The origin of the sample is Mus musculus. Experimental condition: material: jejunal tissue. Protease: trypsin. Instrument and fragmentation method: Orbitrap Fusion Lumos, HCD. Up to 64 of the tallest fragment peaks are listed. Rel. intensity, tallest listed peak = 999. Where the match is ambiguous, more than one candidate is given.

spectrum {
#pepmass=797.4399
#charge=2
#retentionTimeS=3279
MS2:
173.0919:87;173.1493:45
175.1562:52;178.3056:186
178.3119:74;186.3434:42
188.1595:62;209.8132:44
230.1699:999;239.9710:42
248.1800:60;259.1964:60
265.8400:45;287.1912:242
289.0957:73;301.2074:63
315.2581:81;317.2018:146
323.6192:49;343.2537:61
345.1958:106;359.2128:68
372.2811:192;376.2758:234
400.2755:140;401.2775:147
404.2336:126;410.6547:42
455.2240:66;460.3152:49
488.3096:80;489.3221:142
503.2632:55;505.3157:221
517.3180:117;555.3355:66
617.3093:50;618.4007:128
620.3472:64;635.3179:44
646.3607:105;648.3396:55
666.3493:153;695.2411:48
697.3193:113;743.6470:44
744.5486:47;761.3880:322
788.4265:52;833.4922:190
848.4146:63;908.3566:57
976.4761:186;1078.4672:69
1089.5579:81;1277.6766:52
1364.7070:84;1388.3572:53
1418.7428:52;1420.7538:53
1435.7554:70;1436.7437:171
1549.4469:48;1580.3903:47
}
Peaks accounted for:
376.2758  y1
505.3157  y2
618.4007  y3
833.4922  y5
1277.6766  y9
317.2018  b1
404.2336  b2
517.3180  b3
646.3607  b4
761.3880  b5
848.4146  b6
976.4761  b7
1089.5579  b8
489.3221  a3
788.4265  p-H2O++
230.1699  cleaved tag
Match: [+229.1629]-SSLEDSQIEK[+229.1629], 99%
Modified residues: a TMT 6/10/11-plex tag on the N-terminus and a TMT 6/10/11-plex tag on K10
Molecular formula: C62[13C]8H118N14[15N]2O25
Monoisotopic mass: 1592.8663 Da
Share of listed intensity explained: 46%
Backbone bonds with an ion: 9 of 9
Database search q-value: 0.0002
Protein match: Cytochrome b-c1 complex subunit 1, mitochondrial (Uqcrc1, Q9CZ13)
Observed mass: 1592.865 Da
Termini: one end was not made by the enzyme